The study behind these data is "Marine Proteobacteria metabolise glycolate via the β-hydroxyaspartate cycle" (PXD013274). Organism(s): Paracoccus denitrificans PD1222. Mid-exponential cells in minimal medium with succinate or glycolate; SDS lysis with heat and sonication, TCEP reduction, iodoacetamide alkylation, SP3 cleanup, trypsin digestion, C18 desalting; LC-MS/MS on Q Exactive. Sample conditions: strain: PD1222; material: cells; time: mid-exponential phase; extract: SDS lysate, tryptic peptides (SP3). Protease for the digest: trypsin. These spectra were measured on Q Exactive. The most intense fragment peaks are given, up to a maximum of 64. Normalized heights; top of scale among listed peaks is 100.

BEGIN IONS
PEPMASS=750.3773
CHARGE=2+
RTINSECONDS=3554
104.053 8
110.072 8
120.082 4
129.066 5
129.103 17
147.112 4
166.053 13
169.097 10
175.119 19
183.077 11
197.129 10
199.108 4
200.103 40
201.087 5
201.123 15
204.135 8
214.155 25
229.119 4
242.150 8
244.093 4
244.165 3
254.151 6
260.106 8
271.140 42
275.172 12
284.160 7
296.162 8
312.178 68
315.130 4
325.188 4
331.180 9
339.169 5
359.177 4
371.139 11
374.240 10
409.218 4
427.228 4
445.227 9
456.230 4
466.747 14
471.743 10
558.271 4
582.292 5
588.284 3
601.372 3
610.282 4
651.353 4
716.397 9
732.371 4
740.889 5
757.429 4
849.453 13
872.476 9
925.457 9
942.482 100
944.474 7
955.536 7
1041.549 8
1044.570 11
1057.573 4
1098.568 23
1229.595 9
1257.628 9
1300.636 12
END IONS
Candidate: AQAMGVPSFAIDHR (99%)
Mods: none | Mass error: +3.3 ppm | Explained intensity: 57% | Cleavages seen: 7 of 13 | Source protein: Phosphoribosylglycinamide formyltransferase (purN, A1B8Z9) | Neutral mass: 1498.740 Da
Annotated peaks: 104.053 [immonium M] | 110.072 [immonium H] | 120.082 [immonium F] | 175.119 [y1] | 183.077 [b2-17] | 197.129 [int. VP] | 200.103 [b2] | 201.123 [int. ID-28] | 229.119 [int. ID] | 254.151 [int. GVP] | 260.106 [int. AMG] | 271.140 [b3] | 284.160 [int. VPS] | 312.178 [y2] | 359.177 [int. AMGV] | 471.743 [y8^2+] | 558.271 [b6] | 925.457 [y8-17] | 942.482 [y8] | 1041.549 [y9] | 1098.568 [y10] | 1300.636 [y12]